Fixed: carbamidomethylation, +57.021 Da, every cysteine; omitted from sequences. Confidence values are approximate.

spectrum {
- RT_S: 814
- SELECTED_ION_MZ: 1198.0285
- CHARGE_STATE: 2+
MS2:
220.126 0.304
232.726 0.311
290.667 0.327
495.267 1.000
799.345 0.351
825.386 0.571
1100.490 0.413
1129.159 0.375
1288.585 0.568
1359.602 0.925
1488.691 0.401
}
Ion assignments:
| m/z | ion |
|---|---|
| 495.267 | y4 |
| 825.386 | y7 +SEN |
| 1100.490 | y10 +STS |
| 1288.585 | y12 +ST |
| 1359.602 | y13 +A |
Best match: TTTTTTNDAEASTSTSSENPNHK
Estimated probability: 0.60
Other candidates: another sequence or form (prob. 0.40)
Precursor neutral mass: 2394.042 Da

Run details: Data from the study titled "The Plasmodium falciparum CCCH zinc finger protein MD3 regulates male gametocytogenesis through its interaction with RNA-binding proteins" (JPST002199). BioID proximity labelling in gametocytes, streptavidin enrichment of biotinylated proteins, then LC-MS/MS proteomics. The sample: organism: Plasmodium falciparum. Cleaved with trypsin. For these spectra the fragmentation method was HCD.